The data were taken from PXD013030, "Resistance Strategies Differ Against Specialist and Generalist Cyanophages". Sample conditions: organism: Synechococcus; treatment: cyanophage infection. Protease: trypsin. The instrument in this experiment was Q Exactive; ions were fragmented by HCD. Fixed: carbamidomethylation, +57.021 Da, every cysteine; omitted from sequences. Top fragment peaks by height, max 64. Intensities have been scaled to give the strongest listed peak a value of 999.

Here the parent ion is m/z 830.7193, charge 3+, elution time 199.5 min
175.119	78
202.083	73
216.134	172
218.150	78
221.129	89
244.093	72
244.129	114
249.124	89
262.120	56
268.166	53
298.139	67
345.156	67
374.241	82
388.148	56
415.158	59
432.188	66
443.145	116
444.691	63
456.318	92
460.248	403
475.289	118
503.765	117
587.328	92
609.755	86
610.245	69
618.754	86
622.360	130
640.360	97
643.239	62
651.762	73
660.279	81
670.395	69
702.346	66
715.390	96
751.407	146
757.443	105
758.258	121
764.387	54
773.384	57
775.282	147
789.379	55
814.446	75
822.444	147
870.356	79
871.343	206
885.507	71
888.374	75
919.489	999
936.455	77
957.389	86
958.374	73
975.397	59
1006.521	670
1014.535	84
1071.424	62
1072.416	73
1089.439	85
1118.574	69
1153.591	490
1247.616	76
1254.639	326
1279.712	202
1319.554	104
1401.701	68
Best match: QDDTSNNLSNFTFSPAEFTGVAK 99%
Formula: C108H160N28O40
Theoretical neutral mass: 2489.1347 Da
Bond coverage: 15 of 22
What each peak is:
202.083: int(SN)
218.150: y2
221.129: int(FT-CO)
244.093: b2
249.124: int(FT)
262.120: int(NF)
298.139: int(PAE)
374.241: y4
443.145: b4-NH3
460.248: y9^2+
475.289: y5
503.765: y10^2+
622.360: y6
643.239: b6-H2O
751.407: y7
758.258: b7-NH3
775.282: b7
822.444: y8
870.356: b8-H2O
871.343: b8-NH3
888.374: b8
919.489: y9
957.389: b9-H2O
958.374: b9-NH3
975.397: b9
1006.521: y10
1071.424: b10-H2O
1072.416: b10-NH3
1089.439: b10
1153.591: y11
1254.639: y12
1319.554: b12-H2O
1401.701: y13